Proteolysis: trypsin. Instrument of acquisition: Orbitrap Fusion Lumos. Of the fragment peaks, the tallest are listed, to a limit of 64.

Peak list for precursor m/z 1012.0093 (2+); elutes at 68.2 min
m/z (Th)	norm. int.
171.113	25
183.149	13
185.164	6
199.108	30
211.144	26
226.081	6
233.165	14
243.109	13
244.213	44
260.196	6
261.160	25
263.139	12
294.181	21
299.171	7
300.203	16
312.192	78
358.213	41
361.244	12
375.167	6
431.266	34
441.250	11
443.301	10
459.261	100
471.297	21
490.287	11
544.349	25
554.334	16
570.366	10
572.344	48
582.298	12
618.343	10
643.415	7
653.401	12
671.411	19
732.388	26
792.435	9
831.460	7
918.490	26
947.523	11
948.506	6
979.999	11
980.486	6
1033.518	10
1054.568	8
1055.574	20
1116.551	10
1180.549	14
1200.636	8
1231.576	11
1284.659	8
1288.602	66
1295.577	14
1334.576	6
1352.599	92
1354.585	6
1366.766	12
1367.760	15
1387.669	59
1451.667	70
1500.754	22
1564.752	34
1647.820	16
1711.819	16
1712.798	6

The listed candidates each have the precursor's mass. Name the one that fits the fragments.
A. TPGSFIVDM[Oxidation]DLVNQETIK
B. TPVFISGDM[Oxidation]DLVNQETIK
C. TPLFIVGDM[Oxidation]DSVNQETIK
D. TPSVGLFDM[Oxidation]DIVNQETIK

(C)
Matched b and y ions per candidate: 7 for A, 7 for B, 19 for C and 7 for D.

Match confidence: near certain
Interpreted peaks: 171.113 -> a2 | 183.149 -> int. PL-CO | 199.108 -> b2 | 211.144 -> int. PL | 233.165 -> int. LF-CO | 243.109 -> int. NQ | 260.196 -> y2 | 261.160 -> int. LF | 294.181 -> b3-H2O | 312.192 -> b3 | 358.213 -> int. PLF | 361.244 -> y3 | 431.266 -> a4 | 441.250 -> b4-H2O | 459.261 -> b4 | 471.297 -> int. PLFI | 490.287 -> y4 | 544.349 -> a5 | 554.334 -> b5-H2O | 570.366 -> int. PLFIV | 572.344 -> b5 | 618.343 -> y5 | 643.415 -> a6 | 653.401 -> b6-H2O | 671.411 -> b6 | 732.388 -> y6 | 831.460 -> y7 | 918.490 -> y8 | 1033.518 -> y9 | 1116.551 -> y10-CH4SO | 1180.549 -> y10 | 1231.576 -> y11-CH4SO | 1288.602 -> y12-CH4SO | 1295.577 -> y11 | 1334.576 -> y12-H2O | 1352.599 -> y12 | 1387.669 -> y13-CH4SO | 1451.667 -> y13 | 1500.754 -> y14-CH4SO | 1564.752 -> y14 | 1647.820 -> y15-CH4SO | 1711.819 -> y15